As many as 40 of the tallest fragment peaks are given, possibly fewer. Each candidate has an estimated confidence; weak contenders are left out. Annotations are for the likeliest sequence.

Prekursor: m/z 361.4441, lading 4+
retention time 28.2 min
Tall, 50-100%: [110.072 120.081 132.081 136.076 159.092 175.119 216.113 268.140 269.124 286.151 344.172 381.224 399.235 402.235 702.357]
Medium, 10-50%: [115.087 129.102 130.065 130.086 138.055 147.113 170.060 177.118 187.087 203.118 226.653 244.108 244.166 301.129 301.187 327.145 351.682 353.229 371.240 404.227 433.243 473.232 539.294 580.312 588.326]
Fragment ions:
110.072 → imm. H
129.102 → y1-H2O
130.086 → y1-NH3
136.076 → imm. Y
147.113 → y1
159.092 → imm. W
216.113 → GW-CO internal
244.108 → GW internal
244.166 → y2
268.140 → b2-H2O
269.124 → b2-NH3
286.151 → b2
301.129 → YH internal
301.187 → y3
351.682 → y6++
371.240 → a3
381.224 → b3-H2O
399.235 → b3
402.235 → y4
473.232 → y8++
539.294 → y5
702.357 → y6
First choice: ERIVGWYHTGPK (near certain, 99%)
Molecular formula: C67H99N19O17
Calculated mass: 1441.7466 Da
Explained intensity: 63%
Cleavages seen: 9 of 11
Source protein: 26S proteasome non-ATPase regulatory subunit 7 (PSMD7, P51665)
Organism: Homo sapiens
Observed mass: 1441.747 Da
Stretches of unproven order: E1-R2, G5-W6

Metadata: The sample was obtained from Homo sapiens. Conditions of this sample: strain: HEK293; material: cells; method: SILAC labelling; fraction: 14. Proteins were cut into peptides with trypsin. Note that fragmentation was by HCD.